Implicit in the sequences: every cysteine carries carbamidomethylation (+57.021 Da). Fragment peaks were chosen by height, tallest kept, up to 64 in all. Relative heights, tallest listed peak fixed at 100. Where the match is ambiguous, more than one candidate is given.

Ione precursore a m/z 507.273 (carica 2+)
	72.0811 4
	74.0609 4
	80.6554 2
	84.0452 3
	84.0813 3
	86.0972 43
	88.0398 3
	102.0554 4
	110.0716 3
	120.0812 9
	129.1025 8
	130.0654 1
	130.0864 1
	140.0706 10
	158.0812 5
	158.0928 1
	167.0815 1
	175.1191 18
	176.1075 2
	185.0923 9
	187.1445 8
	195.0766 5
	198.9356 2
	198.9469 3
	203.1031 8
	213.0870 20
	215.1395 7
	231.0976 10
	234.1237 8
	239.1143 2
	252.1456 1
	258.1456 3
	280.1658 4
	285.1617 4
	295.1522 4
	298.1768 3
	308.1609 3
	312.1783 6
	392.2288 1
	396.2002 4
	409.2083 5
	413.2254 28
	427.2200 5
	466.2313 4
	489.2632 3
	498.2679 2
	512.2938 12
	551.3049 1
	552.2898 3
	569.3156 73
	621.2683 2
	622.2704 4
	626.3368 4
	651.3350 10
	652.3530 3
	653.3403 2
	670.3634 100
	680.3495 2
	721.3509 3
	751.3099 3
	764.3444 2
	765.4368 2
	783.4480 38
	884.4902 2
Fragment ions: y6 = 670.36, y5 = 569.32, immonium L/I = 86.10, y7 = 783.45, y3 = 413.23, b2-H2O = 213.09, y1 = 175.12, y4 = 512.29, b2 = 231.10, a2 = 203.10, internal-TL-CO = 187.14, internal-TL = 215.14, y2 = 312.18, b4-H2O = 427.22, immonium V = 72.08, y5^2+ = 285.16, a1 = 102.06, y3-NH3 = 396.20, immonium T = 74.06, y2-NH3 = 295.15, y6-H2O = 652.35, internal-TGV = 258.15, immonium E-H2O = 84.05, y5-NH3 = 552.29, immonium H = 110.07, y6-NH3 = 653.34, y8 = 884.49, y7-H2O = 765.44, prec-H2O^2+ = 498.27, internal-TH = 239.11, y1-NH3 = 158.09, y7^2+ = 392.23, y5-H2O = 551.30
Hits: {"ETLTGVTHR": 0.99}
Modifications: none; Calculated monoisotopic mass: 1012.5302 Da; Bond coverage: 8 of 8; Neutral mass: 1012.531 Da; Order not fixed by the main ion series: none

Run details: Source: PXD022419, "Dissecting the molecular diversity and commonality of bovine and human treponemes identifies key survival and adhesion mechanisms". Conditions of this sample: organism: Treponema phagedenis; material: cell pellet. Digestion protease: trypsin. Measured on Q Exactive.